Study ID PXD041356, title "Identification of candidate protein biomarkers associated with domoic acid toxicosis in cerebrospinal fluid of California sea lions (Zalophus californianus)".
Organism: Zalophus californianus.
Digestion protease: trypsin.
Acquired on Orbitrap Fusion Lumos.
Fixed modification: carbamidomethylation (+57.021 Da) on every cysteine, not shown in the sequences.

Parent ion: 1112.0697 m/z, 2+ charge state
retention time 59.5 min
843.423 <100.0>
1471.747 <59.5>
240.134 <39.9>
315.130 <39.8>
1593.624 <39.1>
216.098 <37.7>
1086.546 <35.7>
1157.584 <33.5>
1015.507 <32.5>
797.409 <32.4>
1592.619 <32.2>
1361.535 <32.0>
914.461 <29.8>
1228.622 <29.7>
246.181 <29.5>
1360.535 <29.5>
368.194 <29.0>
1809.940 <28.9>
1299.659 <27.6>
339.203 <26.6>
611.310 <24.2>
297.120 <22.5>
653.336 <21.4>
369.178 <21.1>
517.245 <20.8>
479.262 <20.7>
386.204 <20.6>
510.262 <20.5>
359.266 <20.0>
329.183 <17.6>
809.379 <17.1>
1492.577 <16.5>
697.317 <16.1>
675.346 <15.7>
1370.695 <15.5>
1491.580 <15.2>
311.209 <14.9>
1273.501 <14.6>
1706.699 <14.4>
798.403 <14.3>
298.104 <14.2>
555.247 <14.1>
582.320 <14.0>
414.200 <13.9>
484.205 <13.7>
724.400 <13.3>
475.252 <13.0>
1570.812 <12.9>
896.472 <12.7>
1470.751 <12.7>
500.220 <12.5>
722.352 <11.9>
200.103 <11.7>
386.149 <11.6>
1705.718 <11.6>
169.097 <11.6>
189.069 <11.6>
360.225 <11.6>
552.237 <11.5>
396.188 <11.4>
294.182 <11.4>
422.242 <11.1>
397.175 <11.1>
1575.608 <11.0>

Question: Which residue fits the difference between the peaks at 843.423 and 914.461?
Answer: Taking the difference yields 71.038, in agreement with alanine (A), residue mass 71.037.

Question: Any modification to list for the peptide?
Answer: No, nothing to report.

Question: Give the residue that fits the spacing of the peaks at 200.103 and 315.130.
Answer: Gap of 115.027 observed, consistent with residue mass 115.027 for aspartate (D).

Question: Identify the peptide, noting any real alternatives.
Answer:
1. QADVPAAVTAAAAATAPAAEDAAAK | 99%

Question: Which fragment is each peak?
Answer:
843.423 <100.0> y9
1471.747 <59.5> y17
240.134 <39.9> PAA internal
315.130 <39.8> b3
1593.624 <39.1> none
216.098 <37.7> none
1086.546 <35.7> y12
1157.584 <33.5> y13
1015.507 <32.5> y11
797.409 <32.4> none
1592.619 <32.2> none
1361.535 <32.0> none
914.461 <29.8> y10
1228.622 <29.7> y14
246.181 <29.5> none
1360.535 <29.5> none
368.194 <29.0> none
1809.940 <28.9> y21
1299.659 <27.6> y15
339.203 <26.6> VPAA internal
611.310 <24.2> none
297.120 <22.5> b3-H2O
653.336 <21.4> none
369.178 <21.1> PAAE internal
517.245 <20.8> none
479.262 <20.7> none
386.204 <20.6> a4
510.262 <20.5> none
359.266 <20.0> none
329.183 <17.6> none
809.379 <17.1> none
1492.577 <16.5> none
697.317 <16.1> none
675.346 <15.7> none
1370.695 <15.5> y16
1491.580 <15.2> none
311.209 <14.9> none
1273.501 <14.6> none
1706.699 <14.4> none
798.403 <14.3> none
298.104 <14.2> b3-NH3
555.247 <14.1> PAAEDA internal
582.320 <14.0> none
414.200 <13.9> b4
484.205 <13.7> PAAED internal
724.400 <13.3> none
475.252 <13.0> y5
1570.812 <12.9> y18
896.472 <12.7> y21-H2O²⁺
1470.751 <12.7> none
500.220 <12.5> none
722.352 <11.9> none
200.103 <11.7> b2
386.149 <11.6> none
1705.718 <11.6> none
169.097 <11.6> PA internal
189.069 <11.6> none
360.225 <11.6> y4
552.237 <11.5> none
396.188 <11.4> b4-H2O
294.182 <11.4> none
422.242 <11.1> none
397.175 <11.1> b4-NH3
1575.608 <11.0> none
Looks chimeric with: GMSQLITMSCGSCSNENAFK (2+), giving b2 (189.069); y2 (294.182); y4 (479.262); b5 (517.245); y6 (722.352); y7 (809.379); y11 (1273.501); y12 (1360.535); y13 (1491.580); y14 (1592.619)